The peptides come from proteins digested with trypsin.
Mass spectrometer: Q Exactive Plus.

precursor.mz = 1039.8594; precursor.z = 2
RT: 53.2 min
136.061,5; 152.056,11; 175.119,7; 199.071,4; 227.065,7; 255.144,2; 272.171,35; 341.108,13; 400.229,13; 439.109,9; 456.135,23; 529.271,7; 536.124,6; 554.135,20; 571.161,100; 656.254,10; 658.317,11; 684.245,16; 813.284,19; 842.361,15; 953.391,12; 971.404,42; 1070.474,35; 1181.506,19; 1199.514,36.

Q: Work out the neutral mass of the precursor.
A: (m/z − 1.00728) × 2 = 2077.704 Da.

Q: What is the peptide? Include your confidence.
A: [+42.0106]-S[+79.9663]DNDDIEVES[+79.9663]DEEQPR
Match confidence: very high

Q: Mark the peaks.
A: 175.119 y(1); 272.171 y(2); 400.229 y(3); 529.271 y(4); 658.317 y(5); 255.144 y(2)-NH3; 842.361 y(7)-H3PO4; 971.404 y(8)-H3PO4; 1070.474 y(9)-H3PO4; 1199.514 y(10)-H3PO4; 227.065 b(2)-H3PO4; 341.108 b(3)-H3PO4; 456.135 b(4)-H3PO4; 571.161 b(5)-H3PO4; 684.245 b(6)-H3PO4; 813.284 b(7)-H3PO4